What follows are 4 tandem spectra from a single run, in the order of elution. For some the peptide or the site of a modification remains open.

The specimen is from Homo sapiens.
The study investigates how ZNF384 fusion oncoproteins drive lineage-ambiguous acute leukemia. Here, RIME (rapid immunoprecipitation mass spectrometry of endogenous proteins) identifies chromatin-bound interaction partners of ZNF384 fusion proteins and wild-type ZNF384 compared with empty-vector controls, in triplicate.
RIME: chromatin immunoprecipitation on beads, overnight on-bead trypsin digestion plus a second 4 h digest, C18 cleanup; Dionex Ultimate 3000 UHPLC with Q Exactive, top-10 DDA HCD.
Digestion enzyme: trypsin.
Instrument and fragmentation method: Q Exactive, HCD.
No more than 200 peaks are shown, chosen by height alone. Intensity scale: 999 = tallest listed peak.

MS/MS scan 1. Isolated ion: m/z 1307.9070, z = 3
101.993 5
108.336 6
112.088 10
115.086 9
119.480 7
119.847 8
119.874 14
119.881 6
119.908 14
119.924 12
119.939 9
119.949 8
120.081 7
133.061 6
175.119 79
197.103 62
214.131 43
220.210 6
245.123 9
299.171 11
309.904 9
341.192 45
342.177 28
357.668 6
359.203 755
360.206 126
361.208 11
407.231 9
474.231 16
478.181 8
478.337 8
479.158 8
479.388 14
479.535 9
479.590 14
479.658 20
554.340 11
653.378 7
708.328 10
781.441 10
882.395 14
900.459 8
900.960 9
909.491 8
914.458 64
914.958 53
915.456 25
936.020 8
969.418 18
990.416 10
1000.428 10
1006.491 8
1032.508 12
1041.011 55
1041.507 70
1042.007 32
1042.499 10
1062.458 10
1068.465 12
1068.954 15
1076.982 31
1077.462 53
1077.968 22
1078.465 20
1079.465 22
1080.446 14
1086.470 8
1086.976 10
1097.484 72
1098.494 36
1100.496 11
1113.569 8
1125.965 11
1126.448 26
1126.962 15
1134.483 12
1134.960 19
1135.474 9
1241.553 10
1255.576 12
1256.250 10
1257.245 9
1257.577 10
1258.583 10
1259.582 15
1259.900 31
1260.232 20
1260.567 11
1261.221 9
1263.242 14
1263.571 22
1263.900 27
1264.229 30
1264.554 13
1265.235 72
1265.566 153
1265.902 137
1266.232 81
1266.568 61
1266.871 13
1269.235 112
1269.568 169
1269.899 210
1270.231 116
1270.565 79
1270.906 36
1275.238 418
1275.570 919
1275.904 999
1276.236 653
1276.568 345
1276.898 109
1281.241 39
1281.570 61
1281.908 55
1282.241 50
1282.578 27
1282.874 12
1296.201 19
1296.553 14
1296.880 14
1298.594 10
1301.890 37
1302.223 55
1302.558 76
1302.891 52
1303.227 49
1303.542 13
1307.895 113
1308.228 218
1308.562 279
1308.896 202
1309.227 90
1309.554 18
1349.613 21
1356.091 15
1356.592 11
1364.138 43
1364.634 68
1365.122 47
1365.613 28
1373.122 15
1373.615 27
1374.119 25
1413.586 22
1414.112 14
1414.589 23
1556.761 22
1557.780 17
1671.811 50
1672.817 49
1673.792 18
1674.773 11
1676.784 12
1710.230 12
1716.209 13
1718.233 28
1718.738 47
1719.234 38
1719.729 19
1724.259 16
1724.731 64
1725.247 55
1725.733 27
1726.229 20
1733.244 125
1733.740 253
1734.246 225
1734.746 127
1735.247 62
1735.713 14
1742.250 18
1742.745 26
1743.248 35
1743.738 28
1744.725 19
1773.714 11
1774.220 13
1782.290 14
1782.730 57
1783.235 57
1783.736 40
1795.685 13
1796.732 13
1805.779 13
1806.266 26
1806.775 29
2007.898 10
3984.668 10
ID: GRPASLAGAQFGGSGLEDRPSS[+79.9663]GSWGSGDQSSSSFDPSR
Probability: 0.70
Also possible: GRPASLAGAQFGGSGLEDRPS[+79.9663]SGSWGSGDQSSSSFDPSR - 0.15; GRPASLAGAQFGGSGLEDRPSSGS[+79.9663]WGSGDQSSSSFDPSR - 0.05
Positional isomers that this scan does not fully resolve.
Peaks accounted for (best match): 112.088 (imm. R-NH3), 120.081 (imm. F), 175.119 (y1), 197.103 (b2-NH3), 214.131 (b2), 245.123 (y2-NH3), 341.192 (y3-H2O), 342.177 (y3-NH3), 359.203 (y3), 360.206 (y3 isotope), 361.208 (y3 2nd isotope), 474.231 (y4), 653.378 (b7), 708.328 (y6), 781.441 (b9), 882.395 (y8), 909.491 (b10), 914.458 (b19²⁺), 914.958 (b19²⁺ isotope), 915.456 (b19²⁺ 2nd isotope), 969.418 (y9), 1006.491 (b21²⁺), 1041.011 (b22-H3PO4²⁺), 1041.507 (b22-H3PO4²⁺ isotope), 1042.007 (b22-H3PO4²⁺ 2nd isotope), 1076.982 (y21-H3PO4²⁺), 1079.465 (y10-H2O), 1080.446 (y10-NH3), 1097.484 (y10), 1098.494 (y10 isotope), 1113.569 (b12), 1125.965 (y21²⁺), 1134.483 (y22-H3PO4²⁺), 1275.238 (p-H3PO4³⁺), 1275.570 (p-H3PO4³⁺ isotope), 1275.904 (p-H3PO4³⁺ 2nd isotope), 1276.236 (p-H3PO4³⁺ 3rd isotope), 1301.890 (p-H2O³⁺), 1302.223 (p-H2O³⁺ isotope), 1302.558 (p-H2O³⁺ 2nd isotope), 1302.891 (p-H2O³⁺ 3rd isotope), 1356.091 (y27-H3PO4²⁺), 1356.592 (y27-H3PO4²⁺ isotope), 1364.138 (b29-H3PO4²⁺), 1364.634 (b29-H3PO4²⁺ isotope), 1413.586 (y14), 1414.589 (y14 isotope), 1556.761 (b17), 1671.811 (b18), 1672.817 (b18 isotope), 1716.209 (b35-NH3²⁺), 1718.233 (y34-H2O²⁺), 1718.738 (y34-H2O²⁺ isotope), 1719.234 (y34-H2O²⁺ 2nd isotope), 1719.729 (y34-H2O²⁺ 3rd isotope), 1724.731 (b35²⁺), 1725.247 (b35²⁺ isotope), 1733.244 (b36-H3PO4²⁺), 1733.740 (b36-H3PO4²⁺ isotope), 1734.246 (b36-H3PO4²⁺ 2nd isotope), 1734.746 (b36-H3PO4²⁺ 3rd isotope), 1773.714 (b36-NH3²⁺), 1774.220 (b36-NH3²⁺ isotope), 1782.290 (b36²⁺), 1805.779 (y37-H3PO4²⁺), 1806.266 (y37-H3PO4²⁺ isotope), 1806.775 (y37-H3PO4²⁺ 2nd isotope)

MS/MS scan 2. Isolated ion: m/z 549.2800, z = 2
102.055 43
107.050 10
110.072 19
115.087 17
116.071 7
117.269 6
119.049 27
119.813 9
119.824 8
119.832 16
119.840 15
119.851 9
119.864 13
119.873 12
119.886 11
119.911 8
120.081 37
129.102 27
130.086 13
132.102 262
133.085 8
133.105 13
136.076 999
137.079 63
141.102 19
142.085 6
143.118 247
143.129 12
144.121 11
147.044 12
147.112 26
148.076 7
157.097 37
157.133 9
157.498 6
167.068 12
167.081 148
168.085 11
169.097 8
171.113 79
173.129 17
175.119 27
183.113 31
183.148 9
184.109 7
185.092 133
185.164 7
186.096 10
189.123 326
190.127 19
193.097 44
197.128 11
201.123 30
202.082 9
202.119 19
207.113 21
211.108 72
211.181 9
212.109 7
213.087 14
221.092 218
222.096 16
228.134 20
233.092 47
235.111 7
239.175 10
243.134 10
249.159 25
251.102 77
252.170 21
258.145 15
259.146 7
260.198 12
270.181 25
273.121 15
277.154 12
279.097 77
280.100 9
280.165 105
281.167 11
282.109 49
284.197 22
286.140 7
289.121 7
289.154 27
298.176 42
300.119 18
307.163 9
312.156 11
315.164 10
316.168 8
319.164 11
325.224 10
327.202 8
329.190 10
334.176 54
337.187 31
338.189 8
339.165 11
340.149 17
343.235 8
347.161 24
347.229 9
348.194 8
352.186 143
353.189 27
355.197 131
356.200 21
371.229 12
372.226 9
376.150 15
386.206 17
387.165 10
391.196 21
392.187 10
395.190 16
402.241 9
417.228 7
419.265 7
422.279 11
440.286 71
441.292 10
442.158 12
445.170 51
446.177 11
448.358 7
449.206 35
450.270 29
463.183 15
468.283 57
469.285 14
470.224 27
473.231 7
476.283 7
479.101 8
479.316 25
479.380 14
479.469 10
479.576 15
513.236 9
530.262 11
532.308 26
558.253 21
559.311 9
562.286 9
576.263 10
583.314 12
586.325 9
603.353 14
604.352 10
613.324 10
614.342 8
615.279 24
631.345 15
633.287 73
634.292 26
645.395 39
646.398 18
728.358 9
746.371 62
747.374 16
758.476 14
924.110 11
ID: YDPSIGIYGL
Probability: 0.99
Also possible: none in contention
Peaks accounted for: 132.102 (y1), 133.105 (y1 isotope), 136.076 (imm. Y), 137.079 (imm. Y isotope), 157.097 (int(PS-CO)), 167.081 (int(PS-H2O)), 168.085 (int(PS-H2O) isotope), 171.113 (y2-H2O), 173.129 (int(SI-CO)), 183.113 (int(SI-H2O)), 185.092 (int(PS)), 186.096 (int(PS) isotope), 189.123 (y2), 190.127 (y2 isotope), 193.097 (int(YG-CO)), 201.123 (int(SI)), 213.087 (int(DP)), 221.092 (int(YG)), 222.096 (int(YG) isotope), 249.159 (int(IY-CO)), 251.102 (a2), 258.145 (int(SIG)), 277.154 (int(IY)), 279.097 (b2), 280.100 (b2 isotope), 280.165 (int(PSI-H2O)), 281.167 (int(PSI-H2O) isotope), 282.109 (int(DPS-H2O)), 284.197 (int(IGI)), 298.176 (int(PSI)), 300.119 (int(DPS)), 334.176 (y3-H2O), 352.186 (y3), 353.189 (y3 isotope), 355.197 (int(PSIG)), 356.200 (int(PSIG) isotope), 371.229 (int(SIGI)), 376.150 (b3), 391.196 (int(GIYG)), 445.170 (b4-H2O), 446.177 (b4-H2O isotope), 463.183 (b4), 468.283 (int(PSIGI)), 469.285 (int(PSIGI) isotope), 558.253 (b5-H2O), 576.263 (b5), 615.279 (b6-H2O), 631.345 (int(PSIGIY)), 633.287 (b6), 634.292 (b6 isotope), 728.358 (b7-H2O), 746.371 (b7), 747.374 (b7 isotope)

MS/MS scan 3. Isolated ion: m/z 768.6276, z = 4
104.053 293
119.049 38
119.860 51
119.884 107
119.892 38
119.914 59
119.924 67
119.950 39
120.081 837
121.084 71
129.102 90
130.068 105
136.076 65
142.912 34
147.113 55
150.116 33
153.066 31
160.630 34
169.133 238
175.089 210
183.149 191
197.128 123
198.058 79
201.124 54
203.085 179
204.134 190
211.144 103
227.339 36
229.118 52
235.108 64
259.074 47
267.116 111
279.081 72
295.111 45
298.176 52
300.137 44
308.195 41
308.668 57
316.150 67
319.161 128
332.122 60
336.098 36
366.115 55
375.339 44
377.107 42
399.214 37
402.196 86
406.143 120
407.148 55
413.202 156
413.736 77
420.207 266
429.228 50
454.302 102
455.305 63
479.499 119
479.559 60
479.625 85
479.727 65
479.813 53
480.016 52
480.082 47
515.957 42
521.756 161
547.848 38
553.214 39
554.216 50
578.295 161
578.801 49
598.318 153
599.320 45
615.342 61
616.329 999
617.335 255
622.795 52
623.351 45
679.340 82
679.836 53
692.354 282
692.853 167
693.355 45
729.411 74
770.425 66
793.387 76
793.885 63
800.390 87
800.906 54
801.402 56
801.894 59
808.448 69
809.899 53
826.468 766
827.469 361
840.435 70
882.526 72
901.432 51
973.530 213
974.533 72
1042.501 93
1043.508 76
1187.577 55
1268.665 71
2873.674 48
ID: MAPVGTDKELSDLLDFSM[+15.9949]MFPLPVTN[+0.9840]GK via the M+1 peak
Probability: 0.90
Also possible: none in contention
Peaks accounted for: 104.053 (imm. M), 120.081 (imm. F), 121.084 (imm. F isotope), 129.102 (y1-H2O), 147.113 (y1), 169.133 (int(PV-CO)), 175.089 (a2), 183.149 (int(PL-CO)), 197.128 (int(PV)), 201.124 (int(LS)), 203.085 (b2), 204.134 (y2), 211.144 (int(PL)), 229.118 (int(DL)), 235.108 (int(FS)), 279.081 (int(M[+15.9949]M)), 298.176 (int(PVT)), 300.137 (b3), 308.195 (int(PLP)), 308.668 (y6²⁺), 316.150 (int(LSD)), 319.161 (y3), 366.115 (int(SM[+15.9949]M)), 402.196 (y4-H2O), 413.202 (int(PVTN[+0.9840])), 413.736 (y8²⁺), 420.207 (y4), 521.756 (b10²⁺), 598.318 (y6-H2O), 599.320 (y6-H2O isotope), 616.329 (y6), 617.335 (y6 isotope), 622.795 (b12²⁺), 679.340 (b13²⁺), 679.836 (b13²⁺ isotope), 729.411 (y7), 793.387 (b15²⁺), 793.885 (b15²⁺ isotope), 800.390 (b8), 808.448 (y8-H2O), 826.468 (y8), 827.469 (y8 isotope), 901.432 (b17-H2O²⁺), 973.530 (y9), 974.533 (y9 isotope)

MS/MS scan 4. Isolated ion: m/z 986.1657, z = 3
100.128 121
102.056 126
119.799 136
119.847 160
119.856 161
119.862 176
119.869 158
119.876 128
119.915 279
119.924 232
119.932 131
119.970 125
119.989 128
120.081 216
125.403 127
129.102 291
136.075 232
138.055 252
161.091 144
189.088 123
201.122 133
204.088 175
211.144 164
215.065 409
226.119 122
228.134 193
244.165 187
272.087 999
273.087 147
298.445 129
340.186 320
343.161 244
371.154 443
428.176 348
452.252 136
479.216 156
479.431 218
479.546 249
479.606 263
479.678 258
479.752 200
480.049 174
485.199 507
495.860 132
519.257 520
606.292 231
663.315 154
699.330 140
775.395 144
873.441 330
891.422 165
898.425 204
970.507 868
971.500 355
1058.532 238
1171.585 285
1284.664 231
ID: [+27.9949]-DAGVGGLTQAGFLSGELALNSPGPLSPSGMK
Probability: 0.40
Also possible: something else - 0.60
Peaks accounted for: 102.056 (imm. E), 120.081 (imm. F), 129.102 (y1-H2O), 201.122 (int(LS)), 211.144 (int(PL)), 215.065 (b2), 228.134 (int(LN)), 272.087 (b3), 273.087 (b3 isotope), 343.161 (a4), 371.154 (b4), 428.176 (b5), 452.252 (int(PGPLS)), 485.199 (b6), 519.257 (y5), 606.292 (y6), 699.330 (b8), 873.441 (y9), 898.425 (b10), 970.507 (y10), 1171.585 (y12), 1284.664 (y13)